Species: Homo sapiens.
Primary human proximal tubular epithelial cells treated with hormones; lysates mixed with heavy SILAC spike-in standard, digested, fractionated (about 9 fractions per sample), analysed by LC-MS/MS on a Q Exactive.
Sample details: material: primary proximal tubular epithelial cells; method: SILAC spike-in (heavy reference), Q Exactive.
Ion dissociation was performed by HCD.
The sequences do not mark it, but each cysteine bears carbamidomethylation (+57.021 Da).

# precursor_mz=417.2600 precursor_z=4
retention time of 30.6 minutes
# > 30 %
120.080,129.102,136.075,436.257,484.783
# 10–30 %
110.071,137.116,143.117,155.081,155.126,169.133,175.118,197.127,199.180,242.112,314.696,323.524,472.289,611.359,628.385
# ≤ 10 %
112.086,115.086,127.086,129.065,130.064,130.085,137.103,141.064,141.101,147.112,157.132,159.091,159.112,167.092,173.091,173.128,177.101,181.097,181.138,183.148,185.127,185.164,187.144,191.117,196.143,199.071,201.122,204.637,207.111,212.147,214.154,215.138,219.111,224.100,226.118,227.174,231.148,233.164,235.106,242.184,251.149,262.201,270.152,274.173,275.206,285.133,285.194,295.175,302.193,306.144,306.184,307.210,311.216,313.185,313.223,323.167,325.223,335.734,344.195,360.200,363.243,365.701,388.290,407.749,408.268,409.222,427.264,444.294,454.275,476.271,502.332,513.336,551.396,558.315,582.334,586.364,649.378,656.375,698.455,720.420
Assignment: LLKPVFPGSVPSIRR
Est. probability: 0.99
Not ruled out: -
Formula: C78H132N22O18
Monoisotopic mass: 1665.0090 Da
Error: +1.1 ppm
Matched intensity: 45%
Bonds covered: 8 of 14
Source protein: UDP-glucose:glycoprotein glucosyltransferase 2 (UGGT2, Q9NYU1)
Protein positions: 466-480
Species: Homo sapiens
Order not shown by the fragments: P4-V5, S9-V10, P11-R14
Marked peaks:
- Imm-F, 120.080
- y9 2+, 484.783
- y8 2+, 436.257
- y1, 175.118
- y9 3+, 323.524
- a2, 199.180
- y5 2+, 314.696
- y5, 628.385
- y5-NH3, 611.359
- b3-H2O 2+, 169.133
- int. PGS, 242.112
- int. KPVF, 472.289
- int. PVF, 344.195
- b5, 551.396
- y7 2+, 407.749
- b2, 227.174
- y13 2+, 720.420
- int. PGS-H2O, 224.100
- int. KPV, 325.223
- y5-NH3 2+, 306.184
- y9-NH3 2+, 476.271
- y12 2+, 656.375
- y10 2+, 558.315
- b6, 698.455
- int. PSIR, 454.275
- Imm-R-NH3, 112.086